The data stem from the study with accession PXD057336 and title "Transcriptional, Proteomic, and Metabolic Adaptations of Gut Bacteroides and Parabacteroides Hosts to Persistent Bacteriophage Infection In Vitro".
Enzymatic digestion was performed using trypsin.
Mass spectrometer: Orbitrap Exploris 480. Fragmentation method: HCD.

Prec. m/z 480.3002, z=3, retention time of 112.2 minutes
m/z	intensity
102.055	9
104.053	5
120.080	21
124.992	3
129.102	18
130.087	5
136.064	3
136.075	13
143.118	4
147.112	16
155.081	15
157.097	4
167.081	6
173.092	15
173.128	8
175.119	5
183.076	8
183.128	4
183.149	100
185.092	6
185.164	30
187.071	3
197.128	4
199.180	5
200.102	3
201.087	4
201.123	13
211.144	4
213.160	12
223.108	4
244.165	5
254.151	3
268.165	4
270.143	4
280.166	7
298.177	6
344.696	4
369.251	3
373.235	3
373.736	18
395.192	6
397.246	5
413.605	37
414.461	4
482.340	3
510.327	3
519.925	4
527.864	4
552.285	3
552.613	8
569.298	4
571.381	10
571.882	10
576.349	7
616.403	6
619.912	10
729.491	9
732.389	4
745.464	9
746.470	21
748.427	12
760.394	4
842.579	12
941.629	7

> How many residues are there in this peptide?
13 amino acid residues.

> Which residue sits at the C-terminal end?
The residue is lysine (K).

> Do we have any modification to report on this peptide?
No, none.

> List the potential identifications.
EAPSLVLIDKLLK, confident

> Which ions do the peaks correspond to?
* 413.605 = y11 3+
* 129.102 = y1-H2O
* 147.112 = y1
* 173.092 = a2
* 842.579 = y7
* 619.912 = y11 2+
* 571.882 = y10 2+ 13C
* 571.381 = y10 2+
* 102.055 = a1
* 729.491 = y6
* 183.076 = b2-H2O
* 941.629 = y8
* 616.403 = y5
* 130.087 = y1-NH3
* 270.143 = a3
* 201.087 = b2
* 527.864 = y9 2+